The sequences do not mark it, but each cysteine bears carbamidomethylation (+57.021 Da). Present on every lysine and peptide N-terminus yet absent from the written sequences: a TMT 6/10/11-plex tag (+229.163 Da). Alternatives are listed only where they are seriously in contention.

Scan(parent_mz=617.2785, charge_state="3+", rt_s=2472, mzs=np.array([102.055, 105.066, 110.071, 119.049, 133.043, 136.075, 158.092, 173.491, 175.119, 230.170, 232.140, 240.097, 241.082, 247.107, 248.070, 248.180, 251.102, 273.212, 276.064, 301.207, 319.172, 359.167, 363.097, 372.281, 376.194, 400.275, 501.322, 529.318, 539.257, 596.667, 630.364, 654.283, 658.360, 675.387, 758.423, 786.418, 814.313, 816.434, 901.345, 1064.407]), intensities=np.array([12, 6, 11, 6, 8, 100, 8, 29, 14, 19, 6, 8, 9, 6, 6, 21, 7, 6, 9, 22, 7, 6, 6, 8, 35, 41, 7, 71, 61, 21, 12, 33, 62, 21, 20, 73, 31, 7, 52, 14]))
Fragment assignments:
102.055  immonium E
133.043  immonium C(cam)
136.075  immonium Y
158.092  y1-NH3
175.119  y1
230.170  tag ion
232.140  y2
248.070  internal SC
251.102  internal YS
273.212  a1
276.064  internal CD
301.207  b1
319.172  y3
359.167  y4-NH3
363.097  internal SCD
372.281  a2
376.194  y4
400.275  b2
501.322  a3
529.318  b3
539.257  y5
630.364  a4
654.283  y6
658.360  b4
758.423  a5
786.418  b5
814.313  y7
901.345  y8
1064.407  y9
Candidates:
#1 AVEEQYSCDYGSGR 99%
Modified residues: only the fixed ones | Formula: C74[13C]4H117N20[15N]O29S | Precursor mass error: -0.8 ppm | Matched intensity: 84% | Bond coverage: 13 of 13 | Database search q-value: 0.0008 | Precursor neutral mass: 1848.814 Da | Termini: one end was not made by the enzyme

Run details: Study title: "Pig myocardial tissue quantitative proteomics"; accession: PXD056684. The sample was taken from Sus scrofa domesticus. Sample conditions: strain: Large White; material: myocardial tissue. Enzyme used for proteolysis: trypsin. Instrument: Orbitrap Fusion, HCD.